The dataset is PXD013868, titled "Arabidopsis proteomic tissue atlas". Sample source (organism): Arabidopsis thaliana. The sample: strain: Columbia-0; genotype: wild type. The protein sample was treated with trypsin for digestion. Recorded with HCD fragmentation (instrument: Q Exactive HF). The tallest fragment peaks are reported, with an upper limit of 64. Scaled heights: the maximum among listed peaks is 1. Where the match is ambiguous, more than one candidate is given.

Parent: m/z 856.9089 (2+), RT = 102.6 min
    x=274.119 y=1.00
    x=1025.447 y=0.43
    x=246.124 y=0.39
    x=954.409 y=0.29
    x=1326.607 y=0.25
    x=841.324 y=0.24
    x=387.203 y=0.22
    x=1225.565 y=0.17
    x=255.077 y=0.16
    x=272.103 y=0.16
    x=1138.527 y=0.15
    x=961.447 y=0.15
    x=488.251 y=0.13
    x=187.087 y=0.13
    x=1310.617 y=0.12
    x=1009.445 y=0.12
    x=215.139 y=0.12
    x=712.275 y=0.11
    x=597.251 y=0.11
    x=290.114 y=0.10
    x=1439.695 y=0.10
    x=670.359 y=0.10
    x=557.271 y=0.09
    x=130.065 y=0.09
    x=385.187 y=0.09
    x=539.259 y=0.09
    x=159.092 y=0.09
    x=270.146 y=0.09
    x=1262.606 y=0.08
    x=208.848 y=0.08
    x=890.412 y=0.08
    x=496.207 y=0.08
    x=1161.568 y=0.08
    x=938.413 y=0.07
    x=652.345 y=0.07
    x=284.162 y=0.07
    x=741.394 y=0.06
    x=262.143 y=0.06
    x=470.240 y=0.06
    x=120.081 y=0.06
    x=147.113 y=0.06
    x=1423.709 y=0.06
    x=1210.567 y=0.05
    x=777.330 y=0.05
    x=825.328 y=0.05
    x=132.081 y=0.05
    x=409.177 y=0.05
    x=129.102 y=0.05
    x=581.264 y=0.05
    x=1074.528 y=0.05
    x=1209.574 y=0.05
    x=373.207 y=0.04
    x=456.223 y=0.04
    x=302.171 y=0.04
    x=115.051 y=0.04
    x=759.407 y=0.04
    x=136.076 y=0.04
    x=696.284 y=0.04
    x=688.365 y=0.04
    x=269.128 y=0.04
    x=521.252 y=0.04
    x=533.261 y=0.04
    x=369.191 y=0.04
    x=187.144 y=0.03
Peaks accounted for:
147.11 y1
262.14 y2
409.18 y3
496.21 y4
597.25 y5
712.28 y6
841.32 y7
954.41 y8
1025.45 y9
1138.53 y10
1225.57 y11
1326.61 y12
1439.70 y13
274.12 b2
387.20 b3
488.25 b4
688.37 b6
759.41 b7
129.10 y1-H2O
777.33 y7-CH4SO
890.41 y8-CH4SO
961.45 y9-CH4SO
1074.53 y10-CH4SO
1161.57 y11-CH4SO
1262.61 y12-CH4SO
369.19 b3-H2O
470.24 b4-H2O
557.27 b5-H2O
670.36 b6-H2O
741.39 b7-H2O
246.12 a2
187.14 internal-LT-CO
215.14 internal-LT
284.16 internal-LTS-H2O
302.17 internal-LTS
373.21 internal-TSLA
159.09 imm. W
Sequences that fit:
* SWLTSLAIEDTSM[Oxidation]DK (99%)
Modified residues: oxidation on M13
Monoisotopic mass: 1711.7975 Da
Matched intensity: 72%
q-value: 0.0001